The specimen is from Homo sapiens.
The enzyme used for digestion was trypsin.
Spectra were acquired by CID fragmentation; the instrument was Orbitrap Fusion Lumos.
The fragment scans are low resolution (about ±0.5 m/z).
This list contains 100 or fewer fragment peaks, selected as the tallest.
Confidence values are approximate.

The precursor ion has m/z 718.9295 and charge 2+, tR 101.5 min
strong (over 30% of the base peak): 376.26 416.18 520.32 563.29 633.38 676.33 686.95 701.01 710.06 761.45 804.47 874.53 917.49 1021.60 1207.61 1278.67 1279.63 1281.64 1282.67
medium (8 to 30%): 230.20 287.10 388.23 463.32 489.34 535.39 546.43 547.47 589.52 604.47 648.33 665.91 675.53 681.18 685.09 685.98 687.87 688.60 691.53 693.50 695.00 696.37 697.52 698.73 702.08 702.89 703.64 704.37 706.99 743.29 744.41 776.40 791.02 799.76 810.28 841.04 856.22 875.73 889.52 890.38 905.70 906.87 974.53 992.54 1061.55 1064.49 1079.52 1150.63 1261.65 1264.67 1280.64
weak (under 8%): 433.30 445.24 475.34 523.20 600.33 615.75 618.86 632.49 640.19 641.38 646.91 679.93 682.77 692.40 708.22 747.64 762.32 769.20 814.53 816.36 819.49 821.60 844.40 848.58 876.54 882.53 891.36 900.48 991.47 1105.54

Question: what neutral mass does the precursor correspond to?
The calculation (m/z − 1.00728) × 2 returns 1435.844 Da.

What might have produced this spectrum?
(+229.16)-GEFLQLGSK(+229.16) (0.99)

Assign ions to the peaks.
b1 (287.10) | y1 (376.26) | a2 (388.23) | b2 (416.18) | y2-H2O (445.24) | y2 (463.32) | y3 (520.32) | b3 (563.29) | y4 (633.38) | a4 (648.33) | b4 (676.33) | p-H2O++ (710.06) | y5-NH3 (744.41) | y5 (761.45) | y5 13C (762.32) | a5 (776.40) | b5 (804.47) | y6 (874.53) | y6 13C (875.73) | a6 (889.52) | b6-NH3 (900.48) | b6 (917.49) | b7 (974.53) | y7 (1021.60) | b8 (1061.55) | y8 (1150.63)

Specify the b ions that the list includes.
b1, b2, b3, b4, b5, b6, b7 and b8.

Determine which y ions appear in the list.
y1, y2, y3, y4, y5, y6, y7 and y8.